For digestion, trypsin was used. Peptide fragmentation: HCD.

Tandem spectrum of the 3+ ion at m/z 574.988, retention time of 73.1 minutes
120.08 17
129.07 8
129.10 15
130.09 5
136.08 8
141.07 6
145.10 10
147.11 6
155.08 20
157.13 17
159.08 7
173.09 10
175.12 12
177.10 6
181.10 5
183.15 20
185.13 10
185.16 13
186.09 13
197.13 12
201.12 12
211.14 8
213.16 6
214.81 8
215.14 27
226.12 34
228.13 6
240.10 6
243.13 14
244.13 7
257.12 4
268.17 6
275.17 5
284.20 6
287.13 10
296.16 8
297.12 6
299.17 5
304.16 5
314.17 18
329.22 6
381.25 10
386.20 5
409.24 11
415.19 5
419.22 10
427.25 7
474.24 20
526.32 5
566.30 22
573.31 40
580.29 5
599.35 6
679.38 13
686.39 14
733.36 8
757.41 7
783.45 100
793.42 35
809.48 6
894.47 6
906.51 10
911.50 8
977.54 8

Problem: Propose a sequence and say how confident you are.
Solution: ELAIVTGQQPIVNNAR, 99%

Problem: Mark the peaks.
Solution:
ion	m/z
y1	175.12
a2	215.14
b2	243.13
int AIV	284.20
int TGQ	287.13
b3-H2O	296.16
b3	314.17
int VTGQ	386.20
b4-H2O	409.24
int TGQQ	415.19
b4	427.25
y4	474.24
b5	526.32
y5	573.31
y6	686.39
y7	783.45
y8-NH3	894.47
y8	911.50